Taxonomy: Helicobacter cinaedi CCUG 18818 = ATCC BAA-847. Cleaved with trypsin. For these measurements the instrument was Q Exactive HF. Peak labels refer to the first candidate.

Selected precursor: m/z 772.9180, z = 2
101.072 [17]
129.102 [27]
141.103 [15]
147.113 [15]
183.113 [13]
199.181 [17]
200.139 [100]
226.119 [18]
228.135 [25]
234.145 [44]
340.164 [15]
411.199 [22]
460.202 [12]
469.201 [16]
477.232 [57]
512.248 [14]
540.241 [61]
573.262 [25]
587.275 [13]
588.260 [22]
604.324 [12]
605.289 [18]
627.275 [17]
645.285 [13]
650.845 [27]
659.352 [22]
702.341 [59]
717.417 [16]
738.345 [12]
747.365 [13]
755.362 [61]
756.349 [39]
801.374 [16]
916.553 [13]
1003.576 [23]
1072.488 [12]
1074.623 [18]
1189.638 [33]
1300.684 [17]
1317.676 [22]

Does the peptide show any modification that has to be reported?
None to report.

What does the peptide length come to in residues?
Length: 14 residues.

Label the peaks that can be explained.
147.113 -> y1 | 234.145 -> y2 | 604.324 -> y5 | 717.417 -> y6 | 916.553 -> y8 | 1003.576 -> y9 | 1074.623 -> y10 | 1189.638 -> y11 | 1317.676 -> y12 | 659.352 -> y12 2+ | 228.135 -> b2 | 129.102 -> y1-H2O | 1300.684 -> y12-NH3 | 650.845 -> y12-NH3 2+ | 200.139 -> a2 | 101.072 -> imm(Q)

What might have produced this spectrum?
NIQDASAKLEQISK 99%

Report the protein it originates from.
Zinc ribbon domain protein (HCBAA847_0271, A0AAI8ML17), residues 66 to 79.

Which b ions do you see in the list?
b2.

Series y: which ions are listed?
y1, y2, y5, y6, y8, y9, y10, y11 and y12.

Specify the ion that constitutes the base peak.
The ion at m/z 200.139 is a2, corresponding to the first 2 residues (NI), charge 1+, minus CO.